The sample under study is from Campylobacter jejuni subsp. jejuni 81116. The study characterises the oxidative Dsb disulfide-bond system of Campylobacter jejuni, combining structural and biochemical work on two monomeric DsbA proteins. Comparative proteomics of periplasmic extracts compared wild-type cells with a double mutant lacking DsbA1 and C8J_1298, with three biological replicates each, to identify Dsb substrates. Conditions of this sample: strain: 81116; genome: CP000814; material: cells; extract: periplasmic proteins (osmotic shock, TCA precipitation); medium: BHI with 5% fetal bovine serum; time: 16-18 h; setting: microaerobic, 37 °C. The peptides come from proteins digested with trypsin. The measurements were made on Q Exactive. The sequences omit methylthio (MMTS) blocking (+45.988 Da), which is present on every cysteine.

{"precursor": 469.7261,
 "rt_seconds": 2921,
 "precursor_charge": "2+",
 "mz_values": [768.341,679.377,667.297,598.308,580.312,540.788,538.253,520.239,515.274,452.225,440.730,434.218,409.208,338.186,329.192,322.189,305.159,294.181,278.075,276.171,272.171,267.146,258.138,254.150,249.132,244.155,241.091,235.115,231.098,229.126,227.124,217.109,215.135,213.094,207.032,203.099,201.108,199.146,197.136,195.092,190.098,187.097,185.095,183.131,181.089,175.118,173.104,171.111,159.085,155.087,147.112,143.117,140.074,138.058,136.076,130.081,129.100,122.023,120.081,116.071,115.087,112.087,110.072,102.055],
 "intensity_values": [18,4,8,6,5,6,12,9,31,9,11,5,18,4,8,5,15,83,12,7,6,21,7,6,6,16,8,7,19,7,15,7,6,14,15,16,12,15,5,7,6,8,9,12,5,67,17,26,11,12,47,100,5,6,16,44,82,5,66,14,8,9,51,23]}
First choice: GLTEEDFK (confidence 0.99)
Mods: none
Molecular formula: C41H63N9O16
Share of listed intensity explained: 37%
Bonds covered: 6 of 7
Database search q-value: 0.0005
Stretches of unproven order: G1-L2
Assignments: 102.055 immonium E, 120.081 immonium F, 143.117 a2, 147.112 y1, 171.111 b2, 254.150 b3-H2O, 276.171 y2-H2O, 294.181 y2, 409.208 y3, 520.239 y4-H2O, 538.253 y4, 667.297 y5, 768.341 y6